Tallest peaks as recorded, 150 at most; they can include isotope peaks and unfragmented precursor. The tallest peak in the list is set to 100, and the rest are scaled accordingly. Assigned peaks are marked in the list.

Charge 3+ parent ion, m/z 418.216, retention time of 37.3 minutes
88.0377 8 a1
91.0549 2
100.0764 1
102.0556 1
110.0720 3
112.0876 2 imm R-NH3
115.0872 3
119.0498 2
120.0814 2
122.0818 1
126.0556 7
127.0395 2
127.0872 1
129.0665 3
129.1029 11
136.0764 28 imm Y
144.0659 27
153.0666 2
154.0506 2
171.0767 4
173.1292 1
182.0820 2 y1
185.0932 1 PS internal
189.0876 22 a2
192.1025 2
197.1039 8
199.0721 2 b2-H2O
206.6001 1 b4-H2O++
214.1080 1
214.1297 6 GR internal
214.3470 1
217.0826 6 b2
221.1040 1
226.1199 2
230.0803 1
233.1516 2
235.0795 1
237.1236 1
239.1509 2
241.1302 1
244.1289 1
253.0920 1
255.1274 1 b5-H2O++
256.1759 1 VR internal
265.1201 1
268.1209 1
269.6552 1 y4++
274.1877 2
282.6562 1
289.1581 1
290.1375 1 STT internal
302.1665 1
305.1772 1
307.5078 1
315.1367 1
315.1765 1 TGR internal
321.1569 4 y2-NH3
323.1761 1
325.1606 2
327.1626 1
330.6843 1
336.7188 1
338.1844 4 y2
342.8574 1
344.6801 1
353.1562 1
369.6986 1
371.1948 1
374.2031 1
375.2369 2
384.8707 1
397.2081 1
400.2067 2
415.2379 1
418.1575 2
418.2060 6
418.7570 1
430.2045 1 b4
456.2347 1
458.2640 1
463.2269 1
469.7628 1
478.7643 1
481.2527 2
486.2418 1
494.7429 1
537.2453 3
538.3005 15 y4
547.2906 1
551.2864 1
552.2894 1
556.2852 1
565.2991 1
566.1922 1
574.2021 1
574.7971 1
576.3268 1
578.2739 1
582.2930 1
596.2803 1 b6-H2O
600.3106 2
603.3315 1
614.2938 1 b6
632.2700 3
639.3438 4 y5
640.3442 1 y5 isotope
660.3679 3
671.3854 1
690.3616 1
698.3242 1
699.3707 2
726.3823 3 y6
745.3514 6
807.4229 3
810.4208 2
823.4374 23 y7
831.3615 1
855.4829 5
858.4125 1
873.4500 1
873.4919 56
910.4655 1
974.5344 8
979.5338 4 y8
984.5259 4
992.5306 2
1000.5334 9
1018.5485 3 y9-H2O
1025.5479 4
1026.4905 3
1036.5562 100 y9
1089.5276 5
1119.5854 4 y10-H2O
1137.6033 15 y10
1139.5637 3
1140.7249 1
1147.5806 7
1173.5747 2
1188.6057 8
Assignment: DTGRPSTTVRY
Confidence in the match: secure
Competing matches: -
PTMs: none
Formula: C52H85N17O19
Calculated monoisotopic mass: 1251.6208 Da
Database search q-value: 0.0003
Source protein: Desmoglein-1 (DSG1, Q02413)

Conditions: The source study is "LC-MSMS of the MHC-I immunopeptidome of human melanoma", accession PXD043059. The origin of the sample is Homo sapiens. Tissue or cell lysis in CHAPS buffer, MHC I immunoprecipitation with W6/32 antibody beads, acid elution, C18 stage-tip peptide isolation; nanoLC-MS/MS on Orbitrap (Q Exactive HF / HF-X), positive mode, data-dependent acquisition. Recorded for this sample: extract: MHC class I immunoprecipitated peptides. The peptides were analyzed without enzymatic digestion.